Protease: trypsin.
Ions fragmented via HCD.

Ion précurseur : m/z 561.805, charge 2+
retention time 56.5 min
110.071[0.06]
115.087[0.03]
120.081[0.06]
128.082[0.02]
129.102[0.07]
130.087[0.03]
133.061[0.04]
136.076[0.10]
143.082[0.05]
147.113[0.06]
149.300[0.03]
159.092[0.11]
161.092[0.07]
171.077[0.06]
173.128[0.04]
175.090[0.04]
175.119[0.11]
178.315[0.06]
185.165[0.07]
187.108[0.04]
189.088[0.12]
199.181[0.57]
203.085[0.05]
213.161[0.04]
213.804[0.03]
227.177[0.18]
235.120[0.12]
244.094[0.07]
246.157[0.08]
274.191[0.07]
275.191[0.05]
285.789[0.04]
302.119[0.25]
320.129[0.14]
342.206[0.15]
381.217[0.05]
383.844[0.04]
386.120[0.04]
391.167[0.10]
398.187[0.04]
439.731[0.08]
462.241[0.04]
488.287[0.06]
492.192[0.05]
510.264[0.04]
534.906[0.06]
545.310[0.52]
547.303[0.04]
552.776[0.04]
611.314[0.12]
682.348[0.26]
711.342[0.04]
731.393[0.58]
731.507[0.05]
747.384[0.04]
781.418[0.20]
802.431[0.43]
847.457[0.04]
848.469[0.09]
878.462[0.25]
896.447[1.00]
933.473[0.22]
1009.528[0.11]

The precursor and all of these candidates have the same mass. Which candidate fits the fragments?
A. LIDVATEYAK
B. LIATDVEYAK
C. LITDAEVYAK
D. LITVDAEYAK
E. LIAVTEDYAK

A: LIDVATEYAK.

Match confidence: near certain, 99%
Labelled peaks:
y(1) 147.11
y(3) 381.22
y(4) 510.26
y(5) 611.31
y(6) 682.35
y(7) 781.42
y(8) 896.45
y(9) 1009.53
b(2) 227.18
b(3) 342.21
y(1)-H2O 129.10
y(1)-NH3 130.09
a(2) 199.18
imm Y 136.08